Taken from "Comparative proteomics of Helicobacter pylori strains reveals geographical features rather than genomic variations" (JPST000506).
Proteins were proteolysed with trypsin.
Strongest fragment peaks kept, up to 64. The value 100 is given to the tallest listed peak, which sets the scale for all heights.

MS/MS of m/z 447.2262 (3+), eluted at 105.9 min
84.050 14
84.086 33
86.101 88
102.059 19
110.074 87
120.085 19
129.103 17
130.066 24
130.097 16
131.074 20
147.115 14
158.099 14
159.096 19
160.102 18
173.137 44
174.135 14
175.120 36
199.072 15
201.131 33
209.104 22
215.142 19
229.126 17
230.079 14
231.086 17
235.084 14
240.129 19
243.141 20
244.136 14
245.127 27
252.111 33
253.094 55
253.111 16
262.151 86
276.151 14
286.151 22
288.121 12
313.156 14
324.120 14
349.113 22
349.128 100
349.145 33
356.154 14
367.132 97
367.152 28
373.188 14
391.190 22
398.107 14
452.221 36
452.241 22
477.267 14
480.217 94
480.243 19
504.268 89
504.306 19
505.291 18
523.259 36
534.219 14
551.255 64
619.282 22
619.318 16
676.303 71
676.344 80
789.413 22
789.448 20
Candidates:
  HDNLAIGDLESR, 99%
Formula: C55H90N18O21; Error: +3.0 ppm; Bond coverage: 8 of 11; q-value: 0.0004; Precursor neutral mass: 1338.657 Da
What each peak is:
175.12	y1
262.15	y2
391.19	y3
504.27	y4
789.41	y7
253.09	b2
367.13	b3
480.22	b4
551.26	b5
244.14	y2-H2O
245.13	y2-NH3
373.19	y3-H2O
235.08	b2-H2O
349.13	b3-H2O
452.22	a4
523.26	a5
110.07	immonium H